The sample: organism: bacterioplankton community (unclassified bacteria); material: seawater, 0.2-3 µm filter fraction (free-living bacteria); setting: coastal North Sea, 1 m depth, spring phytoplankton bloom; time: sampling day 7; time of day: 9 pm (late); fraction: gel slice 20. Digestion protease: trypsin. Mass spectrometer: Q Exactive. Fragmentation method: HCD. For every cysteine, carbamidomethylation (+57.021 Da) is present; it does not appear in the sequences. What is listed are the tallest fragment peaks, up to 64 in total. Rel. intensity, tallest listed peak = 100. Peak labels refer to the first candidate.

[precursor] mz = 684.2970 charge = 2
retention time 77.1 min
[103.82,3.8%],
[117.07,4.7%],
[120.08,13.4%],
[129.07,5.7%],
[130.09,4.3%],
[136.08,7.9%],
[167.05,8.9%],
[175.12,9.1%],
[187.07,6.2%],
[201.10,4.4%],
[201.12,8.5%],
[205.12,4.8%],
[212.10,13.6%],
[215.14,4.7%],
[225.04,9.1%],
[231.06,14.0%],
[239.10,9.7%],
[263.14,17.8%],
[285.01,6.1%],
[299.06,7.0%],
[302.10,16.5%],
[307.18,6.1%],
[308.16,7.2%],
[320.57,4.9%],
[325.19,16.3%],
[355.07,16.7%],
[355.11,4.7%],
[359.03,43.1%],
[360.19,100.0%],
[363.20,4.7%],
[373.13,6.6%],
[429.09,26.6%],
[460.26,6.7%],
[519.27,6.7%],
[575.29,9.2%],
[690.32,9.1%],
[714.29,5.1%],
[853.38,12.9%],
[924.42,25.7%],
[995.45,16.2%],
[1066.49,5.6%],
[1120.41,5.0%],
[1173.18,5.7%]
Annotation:
136.08: immonium Y
175.12: y1
187.07: b2
302.10: b3
373.13: b4
460.26: y3
575.29: y4
690.32: y5
853.38: y6
924.42: y7
995.45: y8
1066.49: y9
Leading candidate: AN[+0.9840]DAAAYDDWVR (98%)
Monoisotopic mass: 1366.5790 Da; Mass error: +0.4 ppm; Share of listed intensity explained: 25%; Bonds covered: 9 of 11; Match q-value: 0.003; Measured neutral mass: 1366.579 Da; Order taken from the database: A1-N2, W10-V11